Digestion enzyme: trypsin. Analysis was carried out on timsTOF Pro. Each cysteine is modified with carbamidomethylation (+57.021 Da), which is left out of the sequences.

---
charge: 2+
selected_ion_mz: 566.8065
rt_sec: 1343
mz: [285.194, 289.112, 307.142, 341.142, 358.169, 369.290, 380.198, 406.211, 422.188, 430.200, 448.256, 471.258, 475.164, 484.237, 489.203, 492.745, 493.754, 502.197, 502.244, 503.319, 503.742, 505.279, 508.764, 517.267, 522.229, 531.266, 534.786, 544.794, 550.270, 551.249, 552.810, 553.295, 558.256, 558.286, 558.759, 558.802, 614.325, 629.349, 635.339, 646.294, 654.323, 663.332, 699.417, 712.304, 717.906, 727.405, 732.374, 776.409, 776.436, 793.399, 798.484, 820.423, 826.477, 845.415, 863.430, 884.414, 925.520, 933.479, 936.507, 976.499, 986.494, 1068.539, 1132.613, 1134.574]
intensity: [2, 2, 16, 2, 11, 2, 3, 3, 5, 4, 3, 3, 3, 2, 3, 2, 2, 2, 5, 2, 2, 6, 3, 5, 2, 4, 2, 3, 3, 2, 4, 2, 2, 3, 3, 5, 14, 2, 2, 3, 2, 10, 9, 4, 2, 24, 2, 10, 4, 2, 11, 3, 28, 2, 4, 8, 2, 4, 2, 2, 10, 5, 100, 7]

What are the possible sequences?
  RASDALLVCK (prob. 90%)

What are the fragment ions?
307.142 = y2, 406.211 = y3, 430.200 = b4, 493.754 = b9(2+), 558.286 = parent-NH3(2+), 614.325 = b6, 727.405 = b7, 798.484 = a8, 826.477 = b8, 976.499 = y9, 986.494 = b9, 1132.613 = parent

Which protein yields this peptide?
5-dehydro-2-deoxygluconokinase IolC (iolC, A0A0H3C6B4), residues 235 to 244.

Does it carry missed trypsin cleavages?
Total missed: 1 (after R1).